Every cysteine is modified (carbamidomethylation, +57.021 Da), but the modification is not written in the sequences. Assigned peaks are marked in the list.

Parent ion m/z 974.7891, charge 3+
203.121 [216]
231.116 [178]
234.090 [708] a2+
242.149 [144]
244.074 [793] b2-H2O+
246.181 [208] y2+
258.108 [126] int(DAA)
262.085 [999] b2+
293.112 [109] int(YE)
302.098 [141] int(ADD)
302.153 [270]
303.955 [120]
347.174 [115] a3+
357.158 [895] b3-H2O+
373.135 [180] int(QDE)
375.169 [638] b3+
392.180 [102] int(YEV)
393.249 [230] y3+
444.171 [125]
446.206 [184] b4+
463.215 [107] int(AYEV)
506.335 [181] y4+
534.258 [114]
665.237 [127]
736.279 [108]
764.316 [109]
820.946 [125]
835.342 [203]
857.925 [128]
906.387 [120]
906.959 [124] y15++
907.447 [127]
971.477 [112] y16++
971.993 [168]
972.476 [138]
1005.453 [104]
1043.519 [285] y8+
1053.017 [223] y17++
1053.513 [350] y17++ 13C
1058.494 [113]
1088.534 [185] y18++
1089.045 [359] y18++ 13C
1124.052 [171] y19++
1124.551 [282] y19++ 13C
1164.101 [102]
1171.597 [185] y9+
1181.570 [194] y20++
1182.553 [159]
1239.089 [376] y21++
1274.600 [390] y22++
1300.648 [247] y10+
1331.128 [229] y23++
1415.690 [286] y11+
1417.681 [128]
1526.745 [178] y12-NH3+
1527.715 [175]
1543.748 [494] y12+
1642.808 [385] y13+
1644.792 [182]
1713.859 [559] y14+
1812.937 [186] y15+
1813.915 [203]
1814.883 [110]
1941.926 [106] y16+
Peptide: CTLADDAAYEVAVQDEKCFTELFVK
Posterior probability: 99%
Modifications: only the fixed ones
Chemical formula: C128H196N30O44S2
Calculated monoisotopic mass: 2921.3463 Da
Mass error: -0.3 ppm
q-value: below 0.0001
Taxon: Mus musculus
Observed mass: 2921.345 Da
Order taken from the database: C1-T2, C18-E21, V24-K25

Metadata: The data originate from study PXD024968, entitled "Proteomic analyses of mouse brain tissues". The analysed material came from Mus musculus. The peptides come from proteins digested with trypsin. Tandem mass spectra were obtained on Q Exactive HF by means of HCD fragmentation.